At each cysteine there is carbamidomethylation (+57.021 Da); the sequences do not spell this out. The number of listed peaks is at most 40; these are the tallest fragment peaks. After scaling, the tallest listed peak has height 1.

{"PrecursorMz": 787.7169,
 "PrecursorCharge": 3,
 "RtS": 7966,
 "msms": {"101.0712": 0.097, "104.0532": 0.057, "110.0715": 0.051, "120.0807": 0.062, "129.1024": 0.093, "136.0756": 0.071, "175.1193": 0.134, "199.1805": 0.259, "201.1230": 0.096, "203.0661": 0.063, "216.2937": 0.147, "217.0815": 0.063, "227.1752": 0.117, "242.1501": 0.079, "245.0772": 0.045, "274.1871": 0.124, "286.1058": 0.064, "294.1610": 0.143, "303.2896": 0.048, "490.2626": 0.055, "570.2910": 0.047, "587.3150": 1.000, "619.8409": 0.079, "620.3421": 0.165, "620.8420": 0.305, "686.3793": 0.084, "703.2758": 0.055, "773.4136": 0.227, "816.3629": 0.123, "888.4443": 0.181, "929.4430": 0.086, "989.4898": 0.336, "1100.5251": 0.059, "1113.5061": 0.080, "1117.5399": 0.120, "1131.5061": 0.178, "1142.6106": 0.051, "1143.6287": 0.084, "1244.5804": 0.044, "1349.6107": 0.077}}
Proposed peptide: LLDTEDELSDIQTDSVPSEVR, 99%
Modifications: none; Matched intensity: 72%; Backbone bonds with an ion: 13 of 20; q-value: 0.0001; Source protein: Dual specificity calcium/calmodulin-dependent 3',5'-cyclic nucleotide phosphodiesterase 1A (PDE1A, P54750); Neutral mass: 2360.129 Da; Stretches of unproven order: D3-E7, S9-D10, S18-E19
Peak identities:
587.3150 y5
989.4898 y9
199.1805 a2
773.4136 y7
888.4443 y8
1131.5061 b10
294.1610 y5(2+)
175.1193 y1
274.1871 y2
816.3629 b7
1117.5399 y10
227.1752 b2
101.0712 Imm-Q
201.1230 internal-LS
929.4430 b8
686.3793 y6
242.1501 internal-IQ
217.0815 internal-DT
203.0661 internal-SD
1100.5251 y10-NH3
490.2626 y4
570.2910 y5-NH3
245.0772 internal-ED
1244.5804 b11

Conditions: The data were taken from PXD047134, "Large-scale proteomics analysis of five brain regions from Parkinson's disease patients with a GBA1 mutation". Sample origin: Homo sapiens. Sample conditions: material: brain tissue; clinical group: idiopathic Parkinson's disease. Cleaved with trypsin. Instrument = Q Exactive HF; fragmentation = HCD.